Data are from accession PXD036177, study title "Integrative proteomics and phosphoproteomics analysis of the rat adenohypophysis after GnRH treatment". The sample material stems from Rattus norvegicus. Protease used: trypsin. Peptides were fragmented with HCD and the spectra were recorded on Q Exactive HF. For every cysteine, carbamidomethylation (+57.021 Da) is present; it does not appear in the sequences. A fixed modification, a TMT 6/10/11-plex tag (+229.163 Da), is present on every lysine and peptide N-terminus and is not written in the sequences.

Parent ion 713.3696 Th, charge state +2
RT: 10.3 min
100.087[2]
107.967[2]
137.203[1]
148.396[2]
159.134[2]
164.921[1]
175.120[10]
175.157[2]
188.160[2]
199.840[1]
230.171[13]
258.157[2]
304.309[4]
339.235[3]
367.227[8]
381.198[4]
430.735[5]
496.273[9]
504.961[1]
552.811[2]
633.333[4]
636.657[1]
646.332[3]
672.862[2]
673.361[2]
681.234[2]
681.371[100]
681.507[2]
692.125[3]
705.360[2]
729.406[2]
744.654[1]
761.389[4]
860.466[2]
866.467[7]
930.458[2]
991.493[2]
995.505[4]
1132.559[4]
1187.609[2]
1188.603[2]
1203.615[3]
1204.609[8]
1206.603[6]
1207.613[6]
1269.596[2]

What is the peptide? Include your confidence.
HEHQVMLM[Oxidation]R
ID confidence: 0.90
Close rivals: HEHQVM[Oxidation]LMR 0.10
The doubt is over which residue is modified.

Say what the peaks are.
681.37	parent-64^2+
230.17	intact tag
175.12	y1
496.27	b2
367.23	b1
866.47	y7-64
430.74	b5^2+
995.51	y8-64
381.20	b4^2+
633.33	b3
761.39	b4
339.24	a1
729.41	y6-64
930.46	y7
991.49	b6
258.16	y2-64
860.47	b5